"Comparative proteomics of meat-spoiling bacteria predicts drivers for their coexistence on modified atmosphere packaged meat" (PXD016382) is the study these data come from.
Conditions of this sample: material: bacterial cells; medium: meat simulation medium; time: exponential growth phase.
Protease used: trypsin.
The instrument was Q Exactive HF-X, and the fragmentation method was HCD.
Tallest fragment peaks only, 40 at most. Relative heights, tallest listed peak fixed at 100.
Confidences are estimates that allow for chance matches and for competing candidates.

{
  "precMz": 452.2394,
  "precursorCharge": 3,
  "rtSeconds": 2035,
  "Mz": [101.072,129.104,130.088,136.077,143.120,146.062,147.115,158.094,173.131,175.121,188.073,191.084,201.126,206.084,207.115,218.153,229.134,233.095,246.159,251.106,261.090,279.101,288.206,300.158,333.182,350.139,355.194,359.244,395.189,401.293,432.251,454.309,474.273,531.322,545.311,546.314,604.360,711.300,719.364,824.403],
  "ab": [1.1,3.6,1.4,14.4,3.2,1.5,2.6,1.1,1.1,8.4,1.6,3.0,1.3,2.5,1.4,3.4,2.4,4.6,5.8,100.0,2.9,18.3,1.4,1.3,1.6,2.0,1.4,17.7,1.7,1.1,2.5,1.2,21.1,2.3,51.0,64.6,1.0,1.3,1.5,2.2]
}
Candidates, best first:
  VEHEESLVVDAK, probability 0.90
Formula: C58H95N15O22 | Precursor error: +13.8 ppm | Bond coverage: 6 of 11 | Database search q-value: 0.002 | Protein match: DNA gyrase subunit A (gyrA, A0A9Q3SYB2) | Species: Leuconostoc gasicomitatum | Neutral mass: 1353.696 Da | Order not shown by the fragments: V1-S6
Fragment matches: {"147.115": "y1", "218.153": "y2", "333.182": "y3", "432.251": "y4", "531.322": "y5", "711.300": "b6", "129.104": "y1-H2O", "130.088": "y1-NH3", "201.126": "a2"}